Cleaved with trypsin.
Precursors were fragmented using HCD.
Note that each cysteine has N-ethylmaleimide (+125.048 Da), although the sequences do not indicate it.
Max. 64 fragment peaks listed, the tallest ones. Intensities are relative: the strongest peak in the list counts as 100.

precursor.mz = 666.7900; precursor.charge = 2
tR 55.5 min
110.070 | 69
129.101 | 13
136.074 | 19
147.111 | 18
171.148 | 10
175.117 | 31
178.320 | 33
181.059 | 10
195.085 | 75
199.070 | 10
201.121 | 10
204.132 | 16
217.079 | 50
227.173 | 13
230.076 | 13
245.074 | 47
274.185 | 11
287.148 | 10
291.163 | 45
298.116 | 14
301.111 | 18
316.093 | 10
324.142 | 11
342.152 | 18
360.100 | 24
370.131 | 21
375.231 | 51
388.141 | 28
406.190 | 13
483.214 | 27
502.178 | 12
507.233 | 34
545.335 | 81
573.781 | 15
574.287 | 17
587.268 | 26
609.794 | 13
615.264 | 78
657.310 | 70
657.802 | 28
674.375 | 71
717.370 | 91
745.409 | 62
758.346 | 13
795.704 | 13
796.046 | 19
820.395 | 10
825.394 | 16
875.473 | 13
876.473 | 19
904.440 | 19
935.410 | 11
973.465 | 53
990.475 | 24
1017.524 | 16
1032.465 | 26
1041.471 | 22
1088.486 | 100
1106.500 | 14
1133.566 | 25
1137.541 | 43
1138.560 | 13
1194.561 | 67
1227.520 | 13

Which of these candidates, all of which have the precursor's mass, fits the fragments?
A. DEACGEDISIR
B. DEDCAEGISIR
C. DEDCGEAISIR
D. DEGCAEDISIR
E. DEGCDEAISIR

Best fit: B

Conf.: 0.99
Fragment annotation:
y1: 175.117
a2: 217.079
b2: 245.074
b3: 360.100
y3: 375.231
y5: 545.335
y6: 674.375
y7: 745.409
y8: 973.465
y9: 1088.486